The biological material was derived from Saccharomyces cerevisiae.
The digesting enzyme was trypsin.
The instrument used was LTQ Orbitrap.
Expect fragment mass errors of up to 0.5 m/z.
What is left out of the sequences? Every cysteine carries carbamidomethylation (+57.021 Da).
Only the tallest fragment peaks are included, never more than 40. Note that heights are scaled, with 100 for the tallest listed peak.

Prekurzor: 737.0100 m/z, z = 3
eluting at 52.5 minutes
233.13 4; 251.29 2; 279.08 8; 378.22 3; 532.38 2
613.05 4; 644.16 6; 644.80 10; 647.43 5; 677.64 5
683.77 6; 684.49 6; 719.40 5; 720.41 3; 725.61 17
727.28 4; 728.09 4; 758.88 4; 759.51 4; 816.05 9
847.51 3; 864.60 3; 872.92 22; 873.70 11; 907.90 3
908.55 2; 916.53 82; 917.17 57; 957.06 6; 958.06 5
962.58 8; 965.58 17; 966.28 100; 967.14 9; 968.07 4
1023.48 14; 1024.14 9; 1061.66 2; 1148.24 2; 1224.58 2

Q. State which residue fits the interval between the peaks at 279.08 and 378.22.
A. Gap: 99.14 | Match: valine (V) | Residue mass: 99.07

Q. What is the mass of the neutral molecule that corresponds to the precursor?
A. The expression (m/z − 1.00728) × 3 evaluates to 2208.008 Da.

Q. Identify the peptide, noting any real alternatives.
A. YDVSNNYEYVDSIDLHEK(+6)
Confidence in the match: 0.99
Could also be: n/a

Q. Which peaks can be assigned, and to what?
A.
y4 532.38
y5 647.43
y7 847.51
y8 962.58
y9 1061.66
y10 1224.58
y10++ 613.05
y11++ 677.64
y12++ 758.88
y13++ 816.05
y14++ 872.92
y15++ 916.53
y16++ 966.28
y16+++ 644.80
y17++ 1023.48
b2 279.08
b3 378.22
b12++ 725.61
y16-H2O++ 957.06
a2 251.29

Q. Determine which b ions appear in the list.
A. b2, b3 and b12.